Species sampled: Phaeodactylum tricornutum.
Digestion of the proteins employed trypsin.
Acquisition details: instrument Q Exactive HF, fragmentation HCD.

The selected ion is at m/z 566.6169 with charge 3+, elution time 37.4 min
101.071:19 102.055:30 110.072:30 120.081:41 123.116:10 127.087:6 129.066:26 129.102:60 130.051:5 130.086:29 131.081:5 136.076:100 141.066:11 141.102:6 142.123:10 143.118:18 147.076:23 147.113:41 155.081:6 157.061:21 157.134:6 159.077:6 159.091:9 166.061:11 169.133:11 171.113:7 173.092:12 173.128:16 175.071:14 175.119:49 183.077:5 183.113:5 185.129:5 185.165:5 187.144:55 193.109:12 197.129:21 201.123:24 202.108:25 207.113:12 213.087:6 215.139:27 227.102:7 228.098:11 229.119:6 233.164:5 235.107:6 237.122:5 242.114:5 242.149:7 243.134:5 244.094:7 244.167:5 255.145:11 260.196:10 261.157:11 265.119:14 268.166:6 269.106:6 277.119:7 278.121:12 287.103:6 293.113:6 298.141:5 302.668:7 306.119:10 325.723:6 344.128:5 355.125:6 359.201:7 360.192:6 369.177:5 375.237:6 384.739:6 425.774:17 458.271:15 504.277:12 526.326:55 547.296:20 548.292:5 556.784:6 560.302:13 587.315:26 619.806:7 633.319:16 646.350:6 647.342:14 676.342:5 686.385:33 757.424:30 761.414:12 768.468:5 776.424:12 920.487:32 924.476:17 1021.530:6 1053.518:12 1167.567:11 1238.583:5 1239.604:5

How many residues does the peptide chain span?
A total of 15 residues.

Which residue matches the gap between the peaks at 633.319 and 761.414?
The gap is 128.095, which matches lysine (K), residue mass 128.095.

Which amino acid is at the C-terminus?
R, that is, arginine.

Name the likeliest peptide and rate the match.
1. SSATLANEYKEELSR - 99%

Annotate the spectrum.
102.055 (imm E), 136.076 (imm Y), 147.076 (a(2)), 157.061 (b(2)-H2O), 175.071 (b(2)), 175.119 (y(1)), 228.098 (b(3)-H2O), 375.237 (y(3)), 504.277 (y(4)), 619.806 (y(10)²⁺), 633.319 (y(5)), 676.342 (y(11)²⁺), 761.414 (y(6)), 924.476 (y(7)), 1053.518 (y(8)), 1167.567 (y(9))

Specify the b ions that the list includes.
b2.

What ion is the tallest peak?
Peak at m/z 136.076, assigned imm Y: the immonium ion of tyrosine.

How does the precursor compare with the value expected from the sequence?
Computed m/z 566.6162, giving +1.2 ppm error.

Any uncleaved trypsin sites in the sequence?
Cleavage did not occur after K10; the total is 1.